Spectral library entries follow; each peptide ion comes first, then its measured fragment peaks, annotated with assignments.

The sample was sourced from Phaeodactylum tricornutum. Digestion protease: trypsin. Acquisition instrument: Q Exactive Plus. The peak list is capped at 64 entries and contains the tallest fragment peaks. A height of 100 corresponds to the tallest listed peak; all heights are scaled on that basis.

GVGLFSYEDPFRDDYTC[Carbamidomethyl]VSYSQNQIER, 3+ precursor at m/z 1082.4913
mass_to_charge 223.107; h 5 | mass_to_charge 225.159; h 5 | mass_to_charge 228.133; h 5
mass_to_charge 240.134; h 12 | mass_to_charge 244.091; h 4 | mass_to_charge 258.142; h 5
mass_to_charge 273.159; h 4; ann y4^2 | mass_to_charge 282.180; h 4 | mass_to_charge 299.176; h 4
mass_to_charge 299.206; h 26; ann a4 | mass_to_charge 304.161; h 11; ann y2 | mass_to_charge 306.180; h 9
mass_to_charge 327.202; h 10; ann b4 | mass_to_charge 361.188; h 5 | mass_to_charge 372.224; h 4
mass_to_charge 375.203; h 5 | mass_to_charge 417.246; h 10; ann y3 | mass_to_charge 446.276; h 9
mass_to_charge 516.252; h 4; ann internal-DPFR | mass_to_charge 545.299; h 4; ann y4 | mass_to_charge 631.283; h 11; ann internal-PFRDD
mass_to_charge 659.344; h 14; ann y5 | mass_to_charge 787.398; h 12; ann y6 | mass_to_charge 867.386; h 5
mass_to_charge 874.433; h 38; ann y7 | mass_to_charge 918.442; h 13 | mass_to_charge 919.429; h 13
mass_to_charge 1005.458; h 15 | mass_to_charge 1006.464; h 19 | mass_to_charge 1008.055; h 5
mass_to_charge 1037.501; h 28; ann y8 | mass_to_charge 1064.483; h 5 | mass_to_charge 1074.485; h 4
mass_to_charge 1104.528; h 12 | mass_to_charge 1105.539; h 18 | mass_to_charge 1124.531; h 75; ann y9
mass_to_charge 1131.003; h 12; ann y18-17^2 | mass_to_charge 1139.509; h 100; ann y18^2 | mass_to_charge 1197.529; h 12
mass_to_charge 1204.594; h 11 | mass_to_charge 1223.605; h 19; ann y10 | mass_to_charge 1224.587; h 11
mass_to_charge 1235.620; h 10 | mass_to_charge 1261.541; h 5; ann y20^2 | mass_to_charge 1318.622; h 5
mass_to_charge 1319.619; h 17 | mass_to_charge 1343.070; h 14; ann y21^2 | mass_to_charge 1378.086; h 4; ann y22-17^2
mass_to_charge 1378.582; h 12; ann y22-17^2 M+1 | mass_to_charge 1383.627; h 13; ann y11 | mass_to_charge 1386.593; h 32; ann y22^2
mass_to_charge 1409.670; h 4 | mass_to_charge 1432.709; h 5 | mass_to_charge 1451.120; h 4; ann y23-18^2
mass_to_charge 1460.127; h 35; ann y23^2 | mass_to_charge 1484.680; h 6; ann y12 | mass_to_charge 1485.705; h 5
mass_to_charge 1533.750; h 14 | mass_to_charge 1545.665; h 11 | mass_to_charge 1546.699; h 4
mass_to_charge 1598.701; h 4; ann b14 | mass_to_charge 1647.747; h 14; ann y13 | mass_to_charge 1691.830; h 5
mass_to_charge 1793.868; h 11
Confidence: firm